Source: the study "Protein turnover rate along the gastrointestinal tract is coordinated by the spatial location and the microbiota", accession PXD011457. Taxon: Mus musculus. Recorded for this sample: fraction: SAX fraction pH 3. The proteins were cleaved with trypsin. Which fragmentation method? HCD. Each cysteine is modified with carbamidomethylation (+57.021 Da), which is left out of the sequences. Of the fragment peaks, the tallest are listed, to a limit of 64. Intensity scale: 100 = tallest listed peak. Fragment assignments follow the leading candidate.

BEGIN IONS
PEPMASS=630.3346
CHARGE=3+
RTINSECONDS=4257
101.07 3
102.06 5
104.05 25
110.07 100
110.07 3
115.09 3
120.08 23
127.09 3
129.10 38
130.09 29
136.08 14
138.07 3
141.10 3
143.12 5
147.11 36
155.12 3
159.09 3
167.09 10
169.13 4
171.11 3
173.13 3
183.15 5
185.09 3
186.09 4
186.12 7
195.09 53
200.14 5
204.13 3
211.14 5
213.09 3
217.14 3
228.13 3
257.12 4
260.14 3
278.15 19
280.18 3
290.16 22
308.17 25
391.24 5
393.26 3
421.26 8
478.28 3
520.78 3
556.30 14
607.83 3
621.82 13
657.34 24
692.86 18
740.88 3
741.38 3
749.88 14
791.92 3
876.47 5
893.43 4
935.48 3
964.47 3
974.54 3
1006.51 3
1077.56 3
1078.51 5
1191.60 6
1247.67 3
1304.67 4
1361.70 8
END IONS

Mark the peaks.
y1 at 147.11, y2 at 278.15, y3 at 391.24, y17++ at 876.47, b2 at 195.09, b3 at 308.17, b4 at 421.26, b5 at 478.28, b10++ at 520.78, b11++ at 556.30, b12++ at 621.82, b13++ at 657.34, b14++ at 692.86, b15++ at 749.88, y1-H2O at 129.10, y1-NH3 at 130.09, y2-H2O at 260.14, b3-H2O at 290.16, b15-H2O++ at 740.88, b15-NH3++ at 741.38, a2 at 167.09, a3 at 280.18, a4 at 393.26, internal GI-CO at 143.12, internal GI at 171.11, internal AN at 186.09, internal NL-CO at 200.14, internal NL at 228.13, internal AAN at 257.12, imm M at 104.05, imm H at 110.07, imm F at 120.08

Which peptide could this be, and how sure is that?
HGIIGFTRSAAMAANLMK
Assignment confidence: 0.99

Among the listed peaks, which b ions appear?
b2, b3, b4, b5, b10, b11, b12, b13, b14 and b15.

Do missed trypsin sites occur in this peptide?
The chain stayed uncut after R8, which makes 1.

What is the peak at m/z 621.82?
m/z 621.82 = b12++; the first 12 residues (HGIIGFTRSAAM), charge 2+.